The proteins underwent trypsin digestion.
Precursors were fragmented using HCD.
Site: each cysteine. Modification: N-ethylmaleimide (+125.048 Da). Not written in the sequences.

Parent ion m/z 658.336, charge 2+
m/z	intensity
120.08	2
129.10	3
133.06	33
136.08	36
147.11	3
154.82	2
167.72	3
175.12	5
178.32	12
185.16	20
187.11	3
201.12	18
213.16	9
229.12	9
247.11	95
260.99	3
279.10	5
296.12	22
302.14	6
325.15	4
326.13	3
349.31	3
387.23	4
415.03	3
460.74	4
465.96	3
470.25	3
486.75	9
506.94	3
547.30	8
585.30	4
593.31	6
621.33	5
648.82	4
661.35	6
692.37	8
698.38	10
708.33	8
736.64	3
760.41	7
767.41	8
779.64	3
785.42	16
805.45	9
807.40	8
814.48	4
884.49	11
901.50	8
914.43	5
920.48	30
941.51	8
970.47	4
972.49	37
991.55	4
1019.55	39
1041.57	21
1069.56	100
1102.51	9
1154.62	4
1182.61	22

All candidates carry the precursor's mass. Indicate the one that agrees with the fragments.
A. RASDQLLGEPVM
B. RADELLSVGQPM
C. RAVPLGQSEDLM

B; RADELLSVGQPM.

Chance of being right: 0.99
Peak annotations:
y2+	247.11
b5+	585.30
b6+	698.38
b7-H2O+	767.41
b7+	785.42
b8+	884.49
b9+	941.51
a10+	1041.57
b10+	1069.56